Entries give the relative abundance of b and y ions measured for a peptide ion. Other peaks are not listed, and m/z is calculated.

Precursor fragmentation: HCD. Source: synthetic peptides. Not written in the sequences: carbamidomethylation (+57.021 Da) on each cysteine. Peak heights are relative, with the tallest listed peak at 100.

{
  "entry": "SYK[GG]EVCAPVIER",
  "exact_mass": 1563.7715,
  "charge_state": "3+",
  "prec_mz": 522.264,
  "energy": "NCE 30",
  "peaks": {"175.119": [8, "y1"], "251.103": [6, "b2"], "304.162": [4, "y2"], "307.187": [38, "y5++"], "342.706": [2, "y6++"], "361.179": [3, "b5++"], "417.246": [22, "y3"], "441.195": [2, "b6++"], "472.255": [2, "y8++"], "493.241": [4, "b3"], "516.314": [15, "y4"], "613.367": [100, "y5"], "622.283": [6, "b4"], "657.845": [5, "y10++"], "684.404": [19, "y6"], "721.352": [9, "b5"], "844.435": [8, "y7"], "881.382": [4, "b6"], "943.503": [3, "y8"], "952.419": [5, "b7"], "1072.546": [1, "y9"]}
}

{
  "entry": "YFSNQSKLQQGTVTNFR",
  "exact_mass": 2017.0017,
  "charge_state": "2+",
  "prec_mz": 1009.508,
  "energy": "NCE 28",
  "peaks": {"175.119": [15, "y1"], "311.139": [14, "b2"], "322.187": [14, "y2"], "398.171": [3, "b3"], "436.230": [19, "y3"], "512.214": [8, "b4"], "537.278": [49, "y4"], "636.346": [19, "y5"], "640.273": [17, "b5"], "646.359": [3, "y11++"], "689.875": [5, "y12++"], "727.305": [15, "b6"], "737.394": [12, "y6"], "753.905": [11, "y13++"], "794.416": [66, "y7"], "810.926": [23, "y14++"], "854.442": [100, "y15++"], "855.400": [19, "b7"], "922.474": [60, "y8"], "927.977": [20, "y16++"], "968.484": [43, "b8"], "1050.533": [97, "y9"], "1096.542": [26, "b9"], "1163.617": [82, "y10"], "1224.601": [23, "b10"], "1291.712": [29, "y11"], "1378.744": [41, "y12"], "1382.670": [4, "b12"], "1481.738": [11, "b13"], "1506.802": [4, "y13"], "1582.786": [4, "b14"]}
}

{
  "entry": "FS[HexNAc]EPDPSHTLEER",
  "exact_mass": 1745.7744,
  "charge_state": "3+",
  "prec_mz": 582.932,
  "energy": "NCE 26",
  "peaks": {"175.119": [4, "y1"], "304.162": [8, "y2"], "433.204": [2, "y3"], "484.743": [22, "y8++"], "542.257": [2, "y9++"], "590.783": [100, "y10++"], "647.336": [9, "y5"], "655.305": [14, "y11++"], "784.395": [2, "y6"], "968.480": [24, "y8"], "1180.559": [18, "y10"]}
}

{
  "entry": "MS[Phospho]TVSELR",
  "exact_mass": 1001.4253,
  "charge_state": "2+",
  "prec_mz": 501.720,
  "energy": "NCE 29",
  "peaks": {"175.119": [13, "y1"], "288.203": [33, "y2"], "299.046": [13, "b2"], "302.177": [2, "y5++"], "417.246": [11, "y3"], "504.278": [100, "y4"], "603.346": [53, "y5"], "704.394": [42, "y6"], "871.392": [20, "y7"]}
}

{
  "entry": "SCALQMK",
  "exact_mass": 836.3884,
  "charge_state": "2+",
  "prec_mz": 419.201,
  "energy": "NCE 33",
  "peaks": {"147.113": [37, "y1"], "248.070": [32, "b2"], "278.153": [55, "y2"], "319.107": [18, "b3"], "375.685": [9, "y6++"], "406.212": [25, "y3"], "432.191": [2, "b4"], "519.296": [45, "y4"], "590.333": [100, "y5"], "750.364": [12, "y6"]}
}

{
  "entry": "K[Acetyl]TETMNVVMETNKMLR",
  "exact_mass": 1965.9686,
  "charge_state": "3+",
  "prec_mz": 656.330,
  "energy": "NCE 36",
  "peaks": {"175.119": [31, "y1"], "272.160": [9, "b2"], "401.203": [5, "b3"], "419.243": [7, "y3"], "511.760": [9, "y8++"], "661.381": [9, "y5"], "747.334": [19, "b6"], "762.429": [33, "y6"], "891.472": [54, "y7"], "1022.512": [100, "y8"], "1121.581": [70, "y9"], "1220.649": [18, "y10"], "1334.692": [16, "y11"]}
}

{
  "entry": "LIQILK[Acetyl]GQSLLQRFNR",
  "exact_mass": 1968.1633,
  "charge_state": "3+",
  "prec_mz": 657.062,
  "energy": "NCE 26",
  "peaks": {"227.175": [11, "b2"], "355.234": [19, "b3"], "417.241": [1, "y6++"], "468.318": [6, "b4"], "517.299": [3, "y8++"], "581.328": [2, "y9++"], "581.402": [1, "b5"], "609.839": [43, "y10++"], "694.891": [37, "y11++"], "751.434": [54, "y12++"], "807.976": [61, "y13++"], "872.005": [100, "y14++"], "928.547": [5, "y15++"]}
}

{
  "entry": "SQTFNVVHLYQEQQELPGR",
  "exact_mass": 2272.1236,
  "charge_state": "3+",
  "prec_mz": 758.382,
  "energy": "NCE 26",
  "peaks": {"175.119": [3, "y1"], "216.098": [61, "b2"], "317.146": [12, "b3"], "329.193": [48, "y3"], "442.277": [15, "y4"], "571.320": [21, "y5"], "677.325": [3, "b6"], "699.378": [27, "y6"], "749.376": [33, "y12++"], "787.884": [3, "b13++"], "798.910": [12, "y13++"], "827.437": [12, "y7"], "848.444": [6, "y14++"], "905.466": [24, "y15++"], "916.434": [3, "b15++"], "956.480": [15, "y8"], "979.000": [36, "y16++"], "1021.503": [15, "b17++"], "1026.537": [3, "b9"], "1029.524": [100, "y17++"], "1084.538": [12, "y9"], "1247.601": [9, "y10"], "1497.745": [6, "y12"]}
}

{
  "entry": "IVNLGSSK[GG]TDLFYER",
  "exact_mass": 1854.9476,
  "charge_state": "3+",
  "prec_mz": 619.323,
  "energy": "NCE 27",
  "peaks": {"175.119": [13, "y1"], "213.160": [70, "b2"], "304.162": [14, "y2"], "307.650": [3, "y4++"], "327.203": [63, "b3"], "364.192": [2, "y5++"], "440.287": [8, "b4"], "467.225": [51, "y3"], "497.308": [2, "b5"], "565.296": [3, "b10++"], "593.299": [12, "y8++"], "614.293": [65, "y4"], "636.815": [19, "y9++"], "680.331": [20, "y10++"], "708.841": [80, "y11++"], "727.377": [32, "y5"], "765.383": [55, "y12++"], "822.405": [100, "y13++"], "842.404": [35, "y6"], "871.939": [28, "y14++"], "943.452": [47, "y7"], "1129.585": [3, "b10"], "1185.590": [6, "y8"], "1272.622": [9, "y9"], "1359.654": [7, "y10"], "1416.675": [16, "y11"]}
}

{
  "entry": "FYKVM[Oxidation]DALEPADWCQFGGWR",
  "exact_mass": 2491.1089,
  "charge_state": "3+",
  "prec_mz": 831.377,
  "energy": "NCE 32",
  "peaks": {"175.119": [27, "y1"], "311.139": [4, "b2"], "418.220": [19, "y3"], "436.205": [13, "b7++"], "455.703": [5, "y7++"], "475.241": [56, "y4"], "538.302": [12, "b4"], "548.743": [5, "y8++"], "622.310": [66, "y5"], "685.338": [12, "b5"], "690.301": [85, "y11++"], "750.368": [70, "y6"], "800.365": [13, "b6"], "871.402": [28, "b7"], "910.399": [100, "y7"], "984.486": [24, "b8"], "1096.478": [59, "y8"], "1113.529": [36, "b9"], "1211.505": [52, "y9"], "1282.542": [20, "y10"], "1379.595": [44, "y11"], "1396.645": [4, "b12"]}
}

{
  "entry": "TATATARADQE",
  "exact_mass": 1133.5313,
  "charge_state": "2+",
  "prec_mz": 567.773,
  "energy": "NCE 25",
  "peaks": {"173.092": [73, "b2"], "274.140": [21, "b3"], "345.177": [11, "b4"], "446.225": [9, "b5"], "481.731": [50, "y9++"], "689.321": [31, "y6"], "744.400": [9, "b8"], "790.369": [94, "y7"], "859.427": [12, "b9"], "861.406": [56, "y8"], "962.454": [100, "y9"]}
}

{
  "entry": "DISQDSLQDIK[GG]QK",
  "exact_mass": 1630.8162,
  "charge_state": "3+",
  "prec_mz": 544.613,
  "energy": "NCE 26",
  "peaks": {"147.113": [4, "y1"], "229.118": [21, "b2"], "275.171": [5, "y2"], "316.150": [3, "b3"], "373.214": [1, "y5++"], "437.243": [2, "y6++"], "444.209": [3, "b4"], "493.785": [2, "y7++"], "517.309": [20, "y3"], "537.301": [2, "y8++"], "559.236": [2, "b5"], "594.815": [9, "y9++"], "630.393": [7, "y4"], "646.268": [3, "b6"], "658.844": [6, "y10++"], "702.360": [100, "y11++"], "745.420": [23, "y5"], "873.479": [18, "y6"], "887.411": [3, "b8"], "986.563": [4, "y7"], "1002.437": [1, "b9"], "1073.595": [6, "y8"], "1188.622": [11, "y9"]}
}